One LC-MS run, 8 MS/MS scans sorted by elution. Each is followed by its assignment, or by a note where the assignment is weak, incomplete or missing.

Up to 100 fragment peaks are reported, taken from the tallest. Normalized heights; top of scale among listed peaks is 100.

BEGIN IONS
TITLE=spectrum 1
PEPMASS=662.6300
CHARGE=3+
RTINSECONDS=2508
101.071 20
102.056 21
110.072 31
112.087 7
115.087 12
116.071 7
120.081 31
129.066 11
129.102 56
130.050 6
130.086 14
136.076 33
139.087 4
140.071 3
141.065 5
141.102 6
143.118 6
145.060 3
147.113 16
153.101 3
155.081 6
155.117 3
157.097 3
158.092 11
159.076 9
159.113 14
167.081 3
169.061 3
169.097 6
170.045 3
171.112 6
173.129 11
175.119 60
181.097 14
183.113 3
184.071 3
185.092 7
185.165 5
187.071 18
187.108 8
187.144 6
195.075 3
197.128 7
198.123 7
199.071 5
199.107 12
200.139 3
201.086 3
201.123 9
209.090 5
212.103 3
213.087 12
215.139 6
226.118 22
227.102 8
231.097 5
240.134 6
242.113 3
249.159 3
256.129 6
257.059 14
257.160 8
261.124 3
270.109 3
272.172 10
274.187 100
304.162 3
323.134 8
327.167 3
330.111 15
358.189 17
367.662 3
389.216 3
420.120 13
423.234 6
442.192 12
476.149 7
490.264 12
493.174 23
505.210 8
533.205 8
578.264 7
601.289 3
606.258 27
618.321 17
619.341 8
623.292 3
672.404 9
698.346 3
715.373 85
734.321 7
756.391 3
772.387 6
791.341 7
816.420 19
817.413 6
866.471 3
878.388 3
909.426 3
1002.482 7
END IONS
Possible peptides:
  (ac)-MM(ox)DYLQGSGETPQTDVR - 0.60
  (ac)-M(ox)MDYLQGSGETPQTDVR - 0.30
These differ only in where the modification sits.
What each peak is (top candidate):
175.119  y1
274.187  y2
389.216  y3
490.264  y4
618.321  y5
715.373  y6
358.189  y6++
816.420  y7
1002.482  y9
158.092  y1-NH3
257.160  y2-NH3
601.289  y5-NH3
698.346  y6-NH3
327.167  int TPQ
442.192  int PQTD
101.071  imm. Q
102.056  imm. E
112.087  imm. R-NH3
136.076  imm. Y

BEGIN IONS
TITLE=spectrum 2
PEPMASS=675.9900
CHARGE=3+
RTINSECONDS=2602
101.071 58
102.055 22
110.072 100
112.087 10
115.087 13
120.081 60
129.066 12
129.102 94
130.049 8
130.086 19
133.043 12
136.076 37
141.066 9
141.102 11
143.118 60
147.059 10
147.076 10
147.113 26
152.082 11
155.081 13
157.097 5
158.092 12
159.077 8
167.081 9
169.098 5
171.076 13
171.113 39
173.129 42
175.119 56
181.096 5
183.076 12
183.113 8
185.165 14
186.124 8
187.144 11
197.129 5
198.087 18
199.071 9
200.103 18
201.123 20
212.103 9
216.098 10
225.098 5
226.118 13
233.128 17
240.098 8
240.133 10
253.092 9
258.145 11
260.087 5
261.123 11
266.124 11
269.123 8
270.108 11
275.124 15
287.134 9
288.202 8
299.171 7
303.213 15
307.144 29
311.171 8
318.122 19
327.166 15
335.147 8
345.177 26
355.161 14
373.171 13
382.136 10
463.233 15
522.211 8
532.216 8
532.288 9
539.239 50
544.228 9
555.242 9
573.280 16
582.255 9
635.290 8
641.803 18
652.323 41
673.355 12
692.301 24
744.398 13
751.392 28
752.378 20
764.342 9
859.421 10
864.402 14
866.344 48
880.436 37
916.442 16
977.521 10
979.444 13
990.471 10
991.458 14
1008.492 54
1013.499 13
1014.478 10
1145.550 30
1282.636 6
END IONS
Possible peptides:
  VAQSIEDHHQEVIGFC(cam)R via the M+1 peak - 0.90
What each peak is:
175.119  y1
335.147  y2
539.239  y4
652.323  y5
751.392  y6
880.436  y7
1008.492  y8
641.803  y10++
171.113  b2
299.171  b3
158.092  y1-NH3
318.122  y2-NH3
522.211  y4-NH3
635.290  y5-NH3
990.471  y8-H2O
991.458  y8-NH3
143.118  a2
269.123  int AQS-H2O
287.134  int AQS
382.136  int EDH
101.071  imm. Q
102.055  imm. E
110.072  imm. H
112.087  imm. R-NH3
120.081  imm. F
133.043  imm. C(cam)

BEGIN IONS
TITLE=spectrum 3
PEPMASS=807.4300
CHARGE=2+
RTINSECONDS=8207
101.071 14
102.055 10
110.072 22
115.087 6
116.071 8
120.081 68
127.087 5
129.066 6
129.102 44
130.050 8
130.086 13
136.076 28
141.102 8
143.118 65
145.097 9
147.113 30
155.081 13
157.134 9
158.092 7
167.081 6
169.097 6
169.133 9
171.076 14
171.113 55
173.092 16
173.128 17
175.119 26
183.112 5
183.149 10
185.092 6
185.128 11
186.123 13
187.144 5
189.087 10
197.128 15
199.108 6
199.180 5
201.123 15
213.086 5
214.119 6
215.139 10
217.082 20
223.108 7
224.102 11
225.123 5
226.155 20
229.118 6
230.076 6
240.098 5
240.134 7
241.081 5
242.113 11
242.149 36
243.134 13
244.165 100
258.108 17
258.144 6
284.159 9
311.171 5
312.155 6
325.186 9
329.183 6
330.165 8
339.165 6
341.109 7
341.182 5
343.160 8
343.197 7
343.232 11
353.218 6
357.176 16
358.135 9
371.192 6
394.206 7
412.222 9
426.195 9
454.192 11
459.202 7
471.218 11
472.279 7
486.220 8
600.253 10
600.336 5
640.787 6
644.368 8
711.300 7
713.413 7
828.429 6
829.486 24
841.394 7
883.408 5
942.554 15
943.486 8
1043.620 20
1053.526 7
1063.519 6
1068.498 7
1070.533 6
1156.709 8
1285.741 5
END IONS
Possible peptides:
  GLATSLQNDLQEVPK via the M+1 peak - 0.90
What each peak is:
147.113  y1
244.165  y2
343.232  y3
472.279  y4
600.336  y5
713.413  y6
1070.533  y9
171.113  b2
242.149  b3
343.197  b4
129.102  y1-H2O
130.086  y1-NH3
226.155  y2-H2O
1053.526  y9-NH3
325.186  b4-H2O
412.222  b5-H2O
883.408  b9-NH3
143.118  a2
311.171  int SLQ-H2O
329.183  int SLQ
343.160  int NDL
357.176  int DLQ
358.135  int QND
371.192  int LQE
471.218  int LQND
486.220  int DLQE
101.071  imm. Q
102.055  imm. E

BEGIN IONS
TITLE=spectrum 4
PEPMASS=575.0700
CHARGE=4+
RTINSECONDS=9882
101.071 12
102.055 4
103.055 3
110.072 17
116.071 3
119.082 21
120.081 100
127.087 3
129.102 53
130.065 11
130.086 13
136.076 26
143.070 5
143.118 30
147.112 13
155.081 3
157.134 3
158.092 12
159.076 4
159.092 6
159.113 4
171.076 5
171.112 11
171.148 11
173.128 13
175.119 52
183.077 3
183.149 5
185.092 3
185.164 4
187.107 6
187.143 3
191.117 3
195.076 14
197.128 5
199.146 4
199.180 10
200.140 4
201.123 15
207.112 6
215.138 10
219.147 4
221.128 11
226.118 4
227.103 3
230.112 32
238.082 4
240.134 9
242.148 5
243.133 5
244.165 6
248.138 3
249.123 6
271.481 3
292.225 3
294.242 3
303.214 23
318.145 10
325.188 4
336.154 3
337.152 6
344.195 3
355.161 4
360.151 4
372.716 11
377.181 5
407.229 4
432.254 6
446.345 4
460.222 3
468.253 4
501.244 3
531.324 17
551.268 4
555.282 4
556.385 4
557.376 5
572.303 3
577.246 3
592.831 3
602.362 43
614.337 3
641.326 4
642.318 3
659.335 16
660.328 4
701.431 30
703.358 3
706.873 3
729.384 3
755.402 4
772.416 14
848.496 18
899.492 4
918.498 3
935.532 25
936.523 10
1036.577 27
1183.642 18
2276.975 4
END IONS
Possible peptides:
  LSKENSLITQFTSFVAVEKR - 0.99
What each peak is:
175.119  y1
303.214  y2
432.254  y3
531.324  y4
602.362  y5
701.431  y6
848.496  y7
935.532  y8
1036.577  y9
1183.642  y10
706.873  y12++
201.123  b2
572.303  b5
659.335  b6
772.416  b7
158.092  y1-NH3
918.498  y8-NH3
555.282  b5-NH3
641.326  b6-H2O
173.128  a2
143.118  int VA-CO
171.112  int VA
187.143  int IT-CO
197.128  int IT-H2O
215.138  int IT
221.128  int FT-CO
230.112  int TQ
249.123  int FT
318.145  int FTS-H2O
336.154  int FTS
377.181  int TQF
101.071  imm. Q
102.055  imm. E
120.081  imm. F

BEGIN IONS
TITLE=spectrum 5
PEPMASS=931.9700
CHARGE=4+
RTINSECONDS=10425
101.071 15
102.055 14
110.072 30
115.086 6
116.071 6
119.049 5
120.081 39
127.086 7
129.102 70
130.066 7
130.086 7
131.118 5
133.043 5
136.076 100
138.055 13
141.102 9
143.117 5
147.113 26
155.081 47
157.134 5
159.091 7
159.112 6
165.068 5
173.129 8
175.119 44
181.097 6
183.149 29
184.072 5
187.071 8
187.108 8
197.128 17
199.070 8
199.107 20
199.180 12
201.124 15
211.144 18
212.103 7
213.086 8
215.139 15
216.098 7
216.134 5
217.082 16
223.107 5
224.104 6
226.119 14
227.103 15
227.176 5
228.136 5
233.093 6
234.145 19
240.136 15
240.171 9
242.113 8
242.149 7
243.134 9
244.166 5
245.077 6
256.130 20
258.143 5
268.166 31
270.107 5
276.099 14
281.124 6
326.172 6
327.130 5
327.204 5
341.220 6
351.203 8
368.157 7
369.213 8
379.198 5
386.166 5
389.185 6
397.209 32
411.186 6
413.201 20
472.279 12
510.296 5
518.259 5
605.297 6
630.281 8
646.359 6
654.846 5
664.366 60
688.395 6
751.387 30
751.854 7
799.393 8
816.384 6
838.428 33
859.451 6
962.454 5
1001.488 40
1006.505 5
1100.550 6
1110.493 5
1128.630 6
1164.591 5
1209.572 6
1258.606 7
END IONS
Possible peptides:
  KKLDDQSEDEALELEGPLITPGSGSIYSSPGLYSK via the M+1 peak - 0.90
What each peak is:
147.113  y1
234.145  y2
397.209  y3
199.107  y3++
510.296  y4
664.366  y6
751.387  y7
838.428  y8
1001.488  y9
1258.606  y12
129.102  b2++
630.281  b11++
130.086  y1-NH3
216.134  y2-H2O
379.198  y3-H2O
646.359  y6-H2O
240.171  b2-NH3
799.393  b14-NH3++
224.104  int PGS-H2O
240.136  int GSI-H2O
242.113  int PGS
256.130  int TPG
258.143  int GSI
268.166  int GPL
369.213  int ITPG
386.166  int PGSGS
518.259  int PGLYS
101.071  imm. Q
102.055  imm. E
136.076  imm. Y

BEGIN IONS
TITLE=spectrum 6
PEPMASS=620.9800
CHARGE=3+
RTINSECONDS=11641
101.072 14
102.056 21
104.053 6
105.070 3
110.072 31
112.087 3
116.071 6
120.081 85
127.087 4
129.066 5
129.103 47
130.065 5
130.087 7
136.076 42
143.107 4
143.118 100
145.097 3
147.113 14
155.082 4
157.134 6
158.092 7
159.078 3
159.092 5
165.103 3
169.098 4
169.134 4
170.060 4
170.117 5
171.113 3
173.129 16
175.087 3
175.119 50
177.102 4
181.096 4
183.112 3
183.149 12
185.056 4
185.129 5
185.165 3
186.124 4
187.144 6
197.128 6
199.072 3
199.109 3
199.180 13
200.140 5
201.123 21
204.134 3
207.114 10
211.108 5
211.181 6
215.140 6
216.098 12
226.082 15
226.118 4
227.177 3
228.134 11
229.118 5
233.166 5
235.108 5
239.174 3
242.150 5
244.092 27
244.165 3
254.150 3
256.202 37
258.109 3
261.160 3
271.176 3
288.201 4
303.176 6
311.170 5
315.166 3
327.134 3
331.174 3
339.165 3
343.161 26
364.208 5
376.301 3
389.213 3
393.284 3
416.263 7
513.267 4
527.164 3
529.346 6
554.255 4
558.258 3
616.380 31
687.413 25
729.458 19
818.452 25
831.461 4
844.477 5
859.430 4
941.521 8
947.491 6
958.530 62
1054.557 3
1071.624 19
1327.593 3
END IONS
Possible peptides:
  NEVQSLNQEMASLLQR via the M+1 peak - 0.80
  NEVQSLN(deam)QEMASLLQR - 0.05
  other - 0.15
What each peak is (top candidate):
175.119  y1
303.176  y2
416.263  y3
529.346  y4
616.380  y5
687.413  y6
818.452  y7
947.491  y8
244.092  b2
343.161  b3
558.258  b5
158.092  y1-NH3
226.082  b2-H2O
216.098  a2
315.166  a3
101.072  imm. Q
102.056  imm. E
104.053  imm. M
112.087  imm. R-NH3

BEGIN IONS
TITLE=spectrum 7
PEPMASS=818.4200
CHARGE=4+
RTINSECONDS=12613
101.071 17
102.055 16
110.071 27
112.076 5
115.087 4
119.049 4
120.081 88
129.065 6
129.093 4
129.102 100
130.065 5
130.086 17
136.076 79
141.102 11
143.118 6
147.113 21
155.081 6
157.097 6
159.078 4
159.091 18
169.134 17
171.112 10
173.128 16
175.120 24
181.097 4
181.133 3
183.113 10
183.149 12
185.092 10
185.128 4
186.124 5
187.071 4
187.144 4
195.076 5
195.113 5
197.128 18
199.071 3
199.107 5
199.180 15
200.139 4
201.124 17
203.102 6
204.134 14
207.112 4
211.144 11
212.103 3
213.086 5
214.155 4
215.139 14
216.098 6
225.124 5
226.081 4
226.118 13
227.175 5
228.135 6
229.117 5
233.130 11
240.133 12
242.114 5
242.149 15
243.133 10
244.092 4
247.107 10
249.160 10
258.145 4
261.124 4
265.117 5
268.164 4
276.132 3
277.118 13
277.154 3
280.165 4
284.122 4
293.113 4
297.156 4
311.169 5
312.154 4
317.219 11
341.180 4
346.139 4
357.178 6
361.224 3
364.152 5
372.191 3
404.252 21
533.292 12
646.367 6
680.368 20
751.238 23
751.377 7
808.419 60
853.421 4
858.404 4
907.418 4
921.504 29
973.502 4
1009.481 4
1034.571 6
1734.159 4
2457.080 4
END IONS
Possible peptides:
  TTKNEEENEKEKELQLEYLLGAFESLGK via the M+1 peak - 0.85
  other - 0.15
What each peak is:
147.113  y1
204.134  y2
317.219  y3
404.252  y4
533.292  y5
680.368  y6
808.419  y8
921.504  y9
203.102  b2
129.102  y1-H2O
130.086  y1-NH3
186.124  y2-H2O
258.145  y5-H2O++
185.092  b2-H2O
157.097  b3-H2O++
907.418  b15-NH3++
242.149  int LGA
276.132  int GAF
346.139  int FES-H2O
364.152  int FES
101.071  imm. Q
102.055  imm. E
120.081  imm. F
136.076  imm. Y

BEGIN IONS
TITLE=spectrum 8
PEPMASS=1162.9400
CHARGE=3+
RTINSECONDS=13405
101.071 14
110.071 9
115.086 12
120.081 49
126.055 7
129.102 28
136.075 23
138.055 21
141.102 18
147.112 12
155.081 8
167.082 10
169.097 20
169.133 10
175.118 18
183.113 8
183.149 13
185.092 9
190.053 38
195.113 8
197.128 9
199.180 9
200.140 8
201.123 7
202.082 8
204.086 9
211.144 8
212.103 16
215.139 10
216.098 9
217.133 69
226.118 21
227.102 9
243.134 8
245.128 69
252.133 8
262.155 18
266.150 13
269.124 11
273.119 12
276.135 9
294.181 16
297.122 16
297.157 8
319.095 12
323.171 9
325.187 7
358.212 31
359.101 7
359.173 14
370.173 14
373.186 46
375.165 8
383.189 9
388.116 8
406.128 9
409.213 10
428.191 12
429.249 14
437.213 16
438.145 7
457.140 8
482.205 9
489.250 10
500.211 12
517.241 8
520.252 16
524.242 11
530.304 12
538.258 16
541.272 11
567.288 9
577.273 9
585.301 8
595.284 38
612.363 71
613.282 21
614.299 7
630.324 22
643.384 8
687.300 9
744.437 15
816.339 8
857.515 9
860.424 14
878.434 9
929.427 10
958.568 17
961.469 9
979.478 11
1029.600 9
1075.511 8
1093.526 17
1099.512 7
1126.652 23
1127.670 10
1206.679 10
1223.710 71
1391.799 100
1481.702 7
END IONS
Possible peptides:
  ASNPFLPGGGPATGPSVTN(deam)PFQPAPPATLTLNQLR - 0.45
  ASNPFLPGGGPATGPSVTNPFQ(deam)PAPPATLTLNQLR - 0.30
  ASNPFLPGGGPATGPSVTNPFQPAPPATLTLNQLR via the M+1 peak - 0.10
What each peak is (top candidate):
175.118  y1
530.304  y4
643.384  y5
744.437  y6
857.515  y7
958.568  y8
1029.600  y9
1126.652  y10
1223.710  y11
612.363  y11++
1391.799  y13
273.119  b3
370.173  b4
517.241  b5
630.324  b6
1206.679  y11-NH3
500.211  b5-NH3
212.103  int PGG
226.118  int GPA
266.150  int PAP
269.124  int PGGG
297.157  int QPA
325.187  int LPGG
358.212  int PFL
359.173  int NPF
373.186  int PFQ
437.213  int PGGGPA
101.071  imm. Q
120.081  imm. F

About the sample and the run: Sample origin: Homo sapiens. Systematic proteome study of the inflammatory response of primary human endothelial cells and fibroblasts stimulated with interleukin 1-beta, with cells fractionated into secreted, cytoplasmic and nuclear proteins. This dataset holds the cytoplasmic fraction of stimulated umbilical vein endothelial cells only; unstimulated controls are in a separate dataset. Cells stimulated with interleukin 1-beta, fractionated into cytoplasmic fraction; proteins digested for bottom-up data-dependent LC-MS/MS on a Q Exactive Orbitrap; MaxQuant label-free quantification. For digestion, trypsin was used. Precursors were fragmented using HCD.